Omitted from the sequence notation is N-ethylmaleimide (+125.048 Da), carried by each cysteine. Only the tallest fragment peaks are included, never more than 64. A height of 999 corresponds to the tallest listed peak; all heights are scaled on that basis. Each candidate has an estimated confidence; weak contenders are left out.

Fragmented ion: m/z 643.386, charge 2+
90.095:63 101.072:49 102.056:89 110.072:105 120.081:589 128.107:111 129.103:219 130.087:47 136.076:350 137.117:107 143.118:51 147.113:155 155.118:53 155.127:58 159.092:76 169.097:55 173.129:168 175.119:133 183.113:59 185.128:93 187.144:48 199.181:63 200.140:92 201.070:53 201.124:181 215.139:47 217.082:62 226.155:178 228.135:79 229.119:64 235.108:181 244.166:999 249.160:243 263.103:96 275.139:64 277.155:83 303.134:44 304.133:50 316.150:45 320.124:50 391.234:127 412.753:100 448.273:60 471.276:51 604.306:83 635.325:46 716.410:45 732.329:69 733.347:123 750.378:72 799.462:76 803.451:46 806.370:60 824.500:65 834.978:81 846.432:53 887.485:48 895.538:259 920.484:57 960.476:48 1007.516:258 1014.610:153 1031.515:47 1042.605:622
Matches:
  ARIEGLLAAFPK (90%)
Modified residues: none | Theoretical neutral mass: 1284.7554 Da | Bond coverage: 4 of 11 | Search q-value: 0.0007 | Species: Drosophila melanogaster | Observed mass: 1284.757 Da
Fragment annotation:
y1+ 147.113
y2+ 244.166
y3+ 391.234
b8+ 824.500
b8++ 412.753
b9+ 895.538
b9++ 448.273
b10+ 1042.605
y1-H2O+ 129.103
y1-NH3+ 130.087
y2-H2O+ 226.155
a10+ 1014.610
imm E 102.056
imm F 120.081

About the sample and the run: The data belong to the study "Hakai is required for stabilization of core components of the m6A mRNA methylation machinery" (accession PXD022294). The sample was taken from Drosophila melanogaster. Conditions of this sample: strain: S2R+; material: cells; silac mix: Hakai knockdown (heavy) vs lacZ control knockdown (light), forward. The peptides result from digestion with trypsin. MS2 spectra: HCD, acquired on Q Exactive Plus.